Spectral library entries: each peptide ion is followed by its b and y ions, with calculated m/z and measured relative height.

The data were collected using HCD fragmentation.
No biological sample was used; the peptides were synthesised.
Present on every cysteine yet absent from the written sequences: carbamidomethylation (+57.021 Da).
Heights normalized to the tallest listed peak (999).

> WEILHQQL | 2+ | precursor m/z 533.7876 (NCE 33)
132.102 785 y1+
260.160 232 y2+
316.129 856 b2+
404.211 214 b6++
525.278 999 y4+
638.362 482 y5+
751.446 464 y6+
880.489 571 y7+
935.473 303 b7+

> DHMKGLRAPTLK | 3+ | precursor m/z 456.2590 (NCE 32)
147.113 519 y1+
253.093 999 b2+
260.197 90 y2+
384.134 210 b3+
419.721 30 b7++
428.274 60 y8++
455.240 50 b8++
458.297 20 y4+
492.322 210 y9++
503.766 30 b9++
512.229 20 b4+
529.334 20 y5+
554.290 270 b10++
557.842 410 y10++
610.832 100 b11++
855.541 150 y8+
983.636 20 y9+
1107.573 20 b10+

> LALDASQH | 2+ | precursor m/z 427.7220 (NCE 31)
156.077 999 y1+
185.128 679 b2+
284.135 120 y2+
371.167 230 y3+
442.204 490 y4+
557.231 779 y5+
670.315 609 y6+
741.353 350 y7+

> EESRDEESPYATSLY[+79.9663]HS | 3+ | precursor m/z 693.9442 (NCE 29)
243.109 120 y2+
394.155 80 y6++
486.138 120 y3+
559.731 999 y9++
599.223 280 y4+
603.247 100 y10++
611.747 160 b10++
647.265 250 b11++
686.255 500 y5+
787.302 679 y6+
858.339 579 y7+
875.338 350 b7+
911.370 120 y15++
962.370 979 b8+
1021.403 280 y8+
1118.455 150 y9+
1222.486 110 b10+

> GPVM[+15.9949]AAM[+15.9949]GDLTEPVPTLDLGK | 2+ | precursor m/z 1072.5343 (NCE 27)
147.113 20 y1+
155.081 30 b2+
204.134 110 y2+
254.150 50 b3+
317.218 130 y3+
401.185 140 b4+
432.245 190 y4+
472.222 90 b5+
543.260 140 b6+
545.329 70 y5+
646.377 30 y6+
690.295 110 b7+
743.430 999 y7+
747.316 30 b8+
842.498 20 y8+
862.343 90 b9+
939.551 529 y9+
945.963 60 y18++
975.427 80 b10+
1044.024 20 y20++
1068.594 140 y10+
1076.475 70 b11+
1169.641 180 y11+
1205.518 160 b12+
1282.725 110 y12+
1397.752 50 y13+
1401.639 210 b14+
1454.774 180 y14+
1601.809 120 y15+
1672.846 80 y16+
1712.823 20 b17+
1743.883 60 y17+
1827.850 20 b18+

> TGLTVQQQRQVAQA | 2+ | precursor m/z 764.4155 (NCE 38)
159.076 483 b2+
218.114 296 y2+
272.160 604 b3+
373.208 318 b4+
672.379 263 y6+
800.437 329 y7+
928.496 538 y8+
1012.553 198 b9+
1056.554 999 y9+
1140.612 274 b10+
1155.623 439 y10+
1239.680 351 b11+
1256.671 494 y11+